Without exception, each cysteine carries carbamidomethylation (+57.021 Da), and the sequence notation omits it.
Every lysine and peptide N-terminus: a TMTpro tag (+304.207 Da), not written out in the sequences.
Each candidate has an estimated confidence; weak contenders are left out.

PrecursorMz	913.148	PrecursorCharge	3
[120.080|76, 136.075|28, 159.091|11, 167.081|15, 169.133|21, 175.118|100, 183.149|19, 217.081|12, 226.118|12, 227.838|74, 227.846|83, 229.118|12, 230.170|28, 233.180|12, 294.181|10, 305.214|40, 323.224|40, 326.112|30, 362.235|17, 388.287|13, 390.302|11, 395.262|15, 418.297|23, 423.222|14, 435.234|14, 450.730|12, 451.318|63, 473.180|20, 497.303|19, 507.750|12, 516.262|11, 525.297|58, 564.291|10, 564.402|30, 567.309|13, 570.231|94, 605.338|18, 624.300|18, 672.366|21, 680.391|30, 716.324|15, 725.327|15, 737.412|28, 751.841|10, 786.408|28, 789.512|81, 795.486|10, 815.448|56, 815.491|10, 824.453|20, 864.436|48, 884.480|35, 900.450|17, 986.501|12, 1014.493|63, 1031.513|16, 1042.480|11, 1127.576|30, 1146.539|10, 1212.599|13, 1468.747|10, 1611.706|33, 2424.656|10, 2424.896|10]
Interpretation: DFLGFM(ox)DTDSALSEVPQLK
Chance of being right: 99%
Mods: oxidation on M6
Backbone bonds with an ion: 9 of 18
Protein match: MAX gene-associated protein (MGA, Q8IWI9)
Protein positions: 331-349
Taxon: Homo sapiens
Fragment annotation: imm F = 120.080; tag ion = 305.214; y4++ = 395.262; y1 = 451.318; y2 = 564.402; b2 = 567.309; b3 = 680.391; b4 = 737.412; y4 = 789.512; b5 = 884.480; b6 = 1031.513; b7 = 1146.539

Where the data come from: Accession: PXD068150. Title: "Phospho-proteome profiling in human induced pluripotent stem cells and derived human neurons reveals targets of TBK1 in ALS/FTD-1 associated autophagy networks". Sample from Homo sapiens. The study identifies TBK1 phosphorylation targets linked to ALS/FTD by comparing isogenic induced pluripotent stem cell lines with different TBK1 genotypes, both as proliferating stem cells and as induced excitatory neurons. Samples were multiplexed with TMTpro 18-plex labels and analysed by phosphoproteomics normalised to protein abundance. Cleaved with trypsin. Precursors were fragmented using HCD.